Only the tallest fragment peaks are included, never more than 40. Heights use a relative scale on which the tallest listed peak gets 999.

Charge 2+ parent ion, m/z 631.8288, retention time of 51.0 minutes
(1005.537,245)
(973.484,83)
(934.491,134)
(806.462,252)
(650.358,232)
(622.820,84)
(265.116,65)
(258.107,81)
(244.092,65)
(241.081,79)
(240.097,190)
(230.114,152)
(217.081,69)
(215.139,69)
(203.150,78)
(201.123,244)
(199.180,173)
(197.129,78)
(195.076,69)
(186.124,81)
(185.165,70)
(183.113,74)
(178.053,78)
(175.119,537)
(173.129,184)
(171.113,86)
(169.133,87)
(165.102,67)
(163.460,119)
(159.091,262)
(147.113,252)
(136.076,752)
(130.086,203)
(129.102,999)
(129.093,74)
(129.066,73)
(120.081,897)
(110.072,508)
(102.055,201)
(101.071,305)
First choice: QEAQGVLSQFR (90%)
Molecular formula: C54H87N17O18 | Calculated mass: 1261.6415 Da | Error: +1.2 ppm | Share of listed intensity explained: 39% | Bond coverage: 4 of 10 | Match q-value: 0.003 | Residues whose order the peaks leave open: Q1-E2, A3-Q4, G5-V6, L7-F10
Labelled peaks: 120.081 (F immonium); 175.119 (y1); 101.071 (a1); 806.462 (y7); 1005.537 (y9); 650.358 (y5); 102.055 (E immonium); 240.097 (b2-H2O); 230.114 (a2); 622.820 (p-H2O 2+); 258.107 (b2); 241.081 (b2-NH3)

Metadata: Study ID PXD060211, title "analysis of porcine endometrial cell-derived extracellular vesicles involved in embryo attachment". Source organism: Sus scrofa domesticus. Conditions of this sample: strain: primary endometrial cells; material: extracellular vesicles from cell culture medium; medium: DMEM without fetal bovine serum. Protein cleavage by trypsin. The instrument used was Q Exactive.